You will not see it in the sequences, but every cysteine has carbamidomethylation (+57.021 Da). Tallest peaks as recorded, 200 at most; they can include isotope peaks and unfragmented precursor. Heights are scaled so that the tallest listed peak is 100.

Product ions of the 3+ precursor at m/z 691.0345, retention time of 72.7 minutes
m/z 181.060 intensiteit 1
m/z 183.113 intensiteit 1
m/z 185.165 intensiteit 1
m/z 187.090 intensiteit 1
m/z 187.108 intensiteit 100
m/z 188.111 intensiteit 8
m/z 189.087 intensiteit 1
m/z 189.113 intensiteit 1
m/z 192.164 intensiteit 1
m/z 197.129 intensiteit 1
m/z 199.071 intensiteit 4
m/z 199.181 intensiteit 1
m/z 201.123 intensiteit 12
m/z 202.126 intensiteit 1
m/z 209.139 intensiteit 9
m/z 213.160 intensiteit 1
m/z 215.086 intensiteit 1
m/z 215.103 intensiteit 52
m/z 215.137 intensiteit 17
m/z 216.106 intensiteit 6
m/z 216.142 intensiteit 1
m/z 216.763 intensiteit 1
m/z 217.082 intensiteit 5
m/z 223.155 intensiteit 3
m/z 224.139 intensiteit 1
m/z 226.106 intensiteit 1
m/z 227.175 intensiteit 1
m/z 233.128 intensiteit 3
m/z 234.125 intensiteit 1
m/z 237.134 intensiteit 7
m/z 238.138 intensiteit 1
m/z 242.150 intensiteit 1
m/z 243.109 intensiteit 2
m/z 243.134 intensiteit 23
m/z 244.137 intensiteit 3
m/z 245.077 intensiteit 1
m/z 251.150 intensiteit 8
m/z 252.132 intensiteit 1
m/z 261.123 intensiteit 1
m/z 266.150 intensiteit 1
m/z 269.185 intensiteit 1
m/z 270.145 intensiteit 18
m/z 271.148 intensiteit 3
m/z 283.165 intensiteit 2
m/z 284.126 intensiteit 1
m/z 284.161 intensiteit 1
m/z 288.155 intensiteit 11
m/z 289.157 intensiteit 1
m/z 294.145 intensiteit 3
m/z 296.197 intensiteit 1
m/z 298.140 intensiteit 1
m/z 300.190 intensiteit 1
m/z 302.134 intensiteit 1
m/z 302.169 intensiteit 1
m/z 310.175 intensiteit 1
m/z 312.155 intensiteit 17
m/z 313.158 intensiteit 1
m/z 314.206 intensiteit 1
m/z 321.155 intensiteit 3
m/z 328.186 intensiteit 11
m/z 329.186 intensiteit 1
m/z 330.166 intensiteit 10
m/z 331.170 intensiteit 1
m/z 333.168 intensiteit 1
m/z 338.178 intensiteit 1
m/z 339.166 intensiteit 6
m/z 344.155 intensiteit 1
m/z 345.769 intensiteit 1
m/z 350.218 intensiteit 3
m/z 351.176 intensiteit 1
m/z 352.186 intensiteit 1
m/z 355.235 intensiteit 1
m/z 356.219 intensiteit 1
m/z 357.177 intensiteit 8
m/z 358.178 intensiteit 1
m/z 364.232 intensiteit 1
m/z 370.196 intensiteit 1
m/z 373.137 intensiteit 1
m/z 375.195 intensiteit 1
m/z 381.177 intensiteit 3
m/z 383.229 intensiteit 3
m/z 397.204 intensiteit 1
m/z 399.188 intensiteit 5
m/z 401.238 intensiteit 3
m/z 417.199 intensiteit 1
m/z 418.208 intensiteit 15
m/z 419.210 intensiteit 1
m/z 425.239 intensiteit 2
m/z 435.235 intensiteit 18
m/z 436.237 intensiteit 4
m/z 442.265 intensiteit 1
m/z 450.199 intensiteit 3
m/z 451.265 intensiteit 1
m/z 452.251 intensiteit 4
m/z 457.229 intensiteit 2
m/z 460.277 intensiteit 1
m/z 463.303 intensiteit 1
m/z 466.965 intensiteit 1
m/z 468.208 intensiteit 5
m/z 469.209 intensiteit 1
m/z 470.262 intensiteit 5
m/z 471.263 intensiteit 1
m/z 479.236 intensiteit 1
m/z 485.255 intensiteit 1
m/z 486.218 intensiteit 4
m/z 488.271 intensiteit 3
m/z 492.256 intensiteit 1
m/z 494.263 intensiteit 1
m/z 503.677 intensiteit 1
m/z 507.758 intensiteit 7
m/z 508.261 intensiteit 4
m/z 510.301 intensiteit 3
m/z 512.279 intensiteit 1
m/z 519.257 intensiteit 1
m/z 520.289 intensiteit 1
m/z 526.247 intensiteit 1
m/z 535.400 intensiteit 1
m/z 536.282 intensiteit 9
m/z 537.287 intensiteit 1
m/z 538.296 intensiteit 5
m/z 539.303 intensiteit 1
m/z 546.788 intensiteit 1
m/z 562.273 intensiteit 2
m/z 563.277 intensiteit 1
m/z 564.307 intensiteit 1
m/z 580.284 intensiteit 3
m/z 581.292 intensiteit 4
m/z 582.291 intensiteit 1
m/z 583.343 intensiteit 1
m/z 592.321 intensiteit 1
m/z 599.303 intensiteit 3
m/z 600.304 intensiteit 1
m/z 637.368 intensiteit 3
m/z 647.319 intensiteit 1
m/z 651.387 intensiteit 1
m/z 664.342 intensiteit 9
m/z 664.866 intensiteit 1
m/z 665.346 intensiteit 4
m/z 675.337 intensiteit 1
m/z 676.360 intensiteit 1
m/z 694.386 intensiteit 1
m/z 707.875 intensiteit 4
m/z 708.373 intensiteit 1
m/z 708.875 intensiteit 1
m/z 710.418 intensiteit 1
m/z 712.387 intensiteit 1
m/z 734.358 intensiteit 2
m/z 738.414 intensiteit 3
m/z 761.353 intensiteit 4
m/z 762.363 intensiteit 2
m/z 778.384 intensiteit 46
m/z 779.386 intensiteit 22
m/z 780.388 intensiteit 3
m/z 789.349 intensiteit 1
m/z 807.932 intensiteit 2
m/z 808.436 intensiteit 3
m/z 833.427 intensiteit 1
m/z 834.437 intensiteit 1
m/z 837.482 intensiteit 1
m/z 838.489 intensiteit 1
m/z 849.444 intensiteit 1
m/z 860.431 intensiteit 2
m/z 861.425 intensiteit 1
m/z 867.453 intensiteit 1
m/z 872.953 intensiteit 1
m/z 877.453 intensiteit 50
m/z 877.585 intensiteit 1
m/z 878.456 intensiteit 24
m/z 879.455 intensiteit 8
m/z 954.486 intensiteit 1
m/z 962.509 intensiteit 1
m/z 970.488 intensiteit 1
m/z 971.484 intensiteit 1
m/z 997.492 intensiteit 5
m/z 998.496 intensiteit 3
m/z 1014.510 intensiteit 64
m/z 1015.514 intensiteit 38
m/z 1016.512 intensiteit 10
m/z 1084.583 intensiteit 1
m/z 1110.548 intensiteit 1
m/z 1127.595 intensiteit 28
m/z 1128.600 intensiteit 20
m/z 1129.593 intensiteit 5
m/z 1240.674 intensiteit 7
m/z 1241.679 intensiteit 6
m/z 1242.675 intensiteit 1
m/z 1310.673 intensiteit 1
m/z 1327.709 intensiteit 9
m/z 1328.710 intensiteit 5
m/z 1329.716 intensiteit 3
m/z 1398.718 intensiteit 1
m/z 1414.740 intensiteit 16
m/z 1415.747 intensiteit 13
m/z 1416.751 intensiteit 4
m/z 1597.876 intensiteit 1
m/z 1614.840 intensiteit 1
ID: DVLESISSLLHVNQTPYR [very strong, 99%]
Chemical formula: C91H147N25O30
Monoisotopic mass: 2070.0746 Da
Matched intensity: 85%
Cleavages seen: 14 of 17
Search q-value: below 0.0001
Protein: Paraflagellar rod component (LMXM_36_4230, E9ATK7)
Residues: 1013-1030
Organism: Leishmania mexicana
Peak identities: 338.178 y2, 435.235 y3, 536.282 y4, 664.342 y5, 778.384 y6, 877.453 y7, 1014.510 y8, 507.758 y8++, 1127.595 y9, 1240.674 y10, 1327.709 y11, 1414.740 y12, 707.875 y12++, 807.932 y14++, 215.103 b2, 328.186 b3, 457.229 b4, 867.453 b16++, 321.155 y2-NH3, 418.208 y3-NH3, 519.257 y4-NH3, 647.319 y5-NH3, 761.353 y6-NH3, 860.431 y7-NH3, 997.492 y8-NH3, 1310.673 y11-NH3, 310.175 b3-H2O, 526.247 b5-H2O, 187.108 a2, 300.190 a3, 183.113 int. SI-H2O, 185.165 int. VL-CO, 189.087 int. ES-CO, 199.071 int. ES-H2O, 199.181 int. LL-CO, 201.123 int. SI, 209.139 int. HV-CO, 213.160 int. VL, 215.137 int. LE-CO, 217.082 int. ES, 223.155 int. LH-CO, 227.175 int. LL, 233.128 int. PY-CO, 237.134 int. HV, 243.109 int. NQ, 243.134 int. LE, 251.150 int. LH, 261.123 int. PY, 270.145 int. SIS-H2O, 288.155 int. SIS, 296.197 int. SLL-H2O, 312.155 int. LES-H2O, 314.206 int. SLL, 330.166 int. LES, 344.155 int. NQT, 350.218 int. LHV, 351.176 int. HVN, 364.232 int. LLH, 401.238 int. ISSL, 417.199 int. ESIS, 451.265 int. SLLH, 463.303 int. LLHV, 479.236 int. HVNQ, 188.111 a2 isotope, 189.113 a2 2nd isotope, 202.126 int. SI isotope, 216.106 b2 isotope, 216.142 int. LE-CO isotope, 238.138 int. HV isotope, 244.137 int. LE isotope, 271.148 int. SIS-H2O isotope, 289.157 int. SIS isotope, 313.158 int. LES-H2O isotope, 329.186 b3 isotope, 331.170 int. LES isotope, 419.210 y3-NH3 isotope, 436.237 y3 isotope, 508.261 y8++ isotope, 537.287 y4 isotope, 665.346 y5 isotope, 708.373 y12++ isotope, 708.875 y12++ 2nd isotope, 762.363 y6-NH3 isotope, 779.386 y6 isotope, 780.388 y6 2nd isotope, 808.436 y14++ isotope, 878.456 y7 isotope, 879.455 y7 2nd isotope, 998.496 y8-NH3 isotope, 1015.514 y8 isotope, 1016.512 y8 2nd isotope, 1128.600 y9 isotope, 1241.679 y10 isotope, 1242.675 y10 2nd isotope, 1328.710 y11 isotope, 1329.716 y11 2nd isotope, 1415.747 y12 isotope, 1416.751 y12 2nd isotope

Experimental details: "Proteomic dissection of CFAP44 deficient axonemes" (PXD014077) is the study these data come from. Derived from Leishmania mexicana MHOM/GT/2001/U1103. Digest: trypsin. Acquisition: HCD on Q Exactive.